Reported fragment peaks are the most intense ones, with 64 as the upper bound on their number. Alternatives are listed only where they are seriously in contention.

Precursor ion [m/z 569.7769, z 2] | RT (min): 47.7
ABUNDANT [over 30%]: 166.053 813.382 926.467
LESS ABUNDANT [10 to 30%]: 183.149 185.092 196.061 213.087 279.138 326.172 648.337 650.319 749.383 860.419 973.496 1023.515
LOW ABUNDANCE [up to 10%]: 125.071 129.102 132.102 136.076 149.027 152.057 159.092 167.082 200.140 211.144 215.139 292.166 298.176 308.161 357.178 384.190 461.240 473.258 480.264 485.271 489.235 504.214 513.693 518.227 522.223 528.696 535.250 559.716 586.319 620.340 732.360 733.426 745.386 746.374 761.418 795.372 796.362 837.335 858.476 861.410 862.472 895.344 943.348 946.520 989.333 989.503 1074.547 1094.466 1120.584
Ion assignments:
- y1+, 166.053
- y2+, 279.138
- y4+, 522.223
- y5+, 650.319
- y6+, 813.382
- y7+, 926.467
- y8+, 1023.515
- b2+, 213.087
- b3+, 326.172
- b4+, 489.235
- b6+, 746.374
- b7+, 860.419
- b8+, 973.496
- y2-CH4SO+, 215.139
- y4-H2O+, 504.214
- y5-CH4SO+, 586.319
- y6-CH4SO+, 749.383
- y6-H2O+, 795.372
- y6-NH3+, 796.362
- y7-CH4SO+, 862.472
- b3-H2O+, 308.161
- a2+, 185.092
- a3+, 298.176
- a4+, 461.240
- PL-CO internal, 183.149
- PL internal, 211.144
- YK internal, 292.166
- ENI internal, 357.178
- KENI internal, 485.271
- YKEN internal, 535.250
- PLYKEN internal, 745.386
- immonium Y, 136.076
Interpretation: DPLYKENIM(ox), tentative, 50%; DPIYKENIM(ox), tentative, 50%
The sequence fits with Ile and with Leu.

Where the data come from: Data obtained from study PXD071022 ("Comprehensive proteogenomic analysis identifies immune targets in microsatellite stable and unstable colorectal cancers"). In terms of species, the sample is from Homo sapiens. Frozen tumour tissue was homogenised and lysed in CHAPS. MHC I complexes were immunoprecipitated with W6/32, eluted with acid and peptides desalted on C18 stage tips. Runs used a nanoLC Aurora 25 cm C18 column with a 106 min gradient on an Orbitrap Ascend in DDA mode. Sample conditions: material: primary tumor tissue (rectum); clinical group: rectum adenocarcinoma; extract: HLA class I peptides (W6/32 immunoprecipitation). The workflow contained no protease digestion step. Recorded on Orbitrap Ascend.